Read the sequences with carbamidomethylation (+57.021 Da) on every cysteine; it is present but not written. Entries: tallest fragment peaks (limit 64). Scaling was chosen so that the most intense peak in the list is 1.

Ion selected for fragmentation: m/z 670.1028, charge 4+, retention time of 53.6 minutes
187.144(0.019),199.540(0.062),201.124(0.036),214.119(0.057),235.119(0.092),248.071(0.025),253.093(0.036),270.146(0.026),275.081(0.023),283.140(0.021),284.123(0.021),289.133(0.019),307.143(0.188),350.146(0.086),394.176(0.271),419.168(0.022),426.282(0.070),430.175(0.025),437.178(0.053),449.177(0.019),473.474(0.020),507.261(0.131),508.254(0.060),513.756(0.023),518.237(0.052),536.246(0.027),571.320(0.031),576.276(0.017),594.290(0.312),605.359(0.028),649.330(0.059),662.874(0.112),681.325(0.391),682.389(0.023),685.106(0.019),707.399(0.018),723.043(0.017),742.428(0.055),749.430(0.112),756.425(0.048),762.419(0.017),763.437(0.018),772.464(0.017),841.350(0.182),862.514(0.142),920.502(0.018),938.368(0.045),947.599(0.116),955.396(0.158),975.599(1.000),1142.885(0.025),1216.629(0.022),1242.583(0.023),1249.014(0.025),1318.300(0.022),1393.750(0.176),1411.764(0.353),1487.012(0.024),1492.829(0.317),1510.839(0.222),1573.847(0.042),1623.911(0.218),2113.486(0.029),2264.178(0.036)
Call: GVIRPPELLPHDSVIVNCSSLSCK (prob. 99%)
Theoretical neutral mass: 2676.3727 Da; Precursor error: +3.5 ppm; Explained intensity: 85%; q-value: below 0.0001; Protein: Glutamate--cysteine ligase (A0A3Q0KCJ1); Location: 650-673; Taxon: Schistosoma mansoni; Neutral mass: 2676.382 Da; Order taken from the database: G1-R4, P5-E7, P10-H11, C23-K24
Peak identities:
201.12 → internal SL
214.12 → internal VN
235.12 → internal PH
248.07 → internal CS
253.09 → internal HD
275.08 → internal NC
289.13 → y5-NH3²⁺
307.14 → y2
350.15 → internal PHD
394.18 → y3
426.28 → b4
437.18 → internal PHDS
507.26 → y4
536.25 → internal PHDSV
576.28 → y5-H2O
594.29 → y5
605.36 → b11²⁺
649.33 → internal PHDSVI
662.87 → b12²⁺
681.33 → y6
749.43 → b7
841.35 → y7
862.51 → b8
938.37 → y8-NH3
947.60 → a9
955.40 → y8
975.60 → b9
1393.75 → b13-H2O
1411.76 → b13
1492.83 → b14-H2O
1510.84 → b14
1623.91 → b15

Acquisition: The sample was sourced from Schistosoma mansoni. Sample conditions: material: esophageal fragment; time: adult, 45 days after mouse infection. The protease used was trypsin.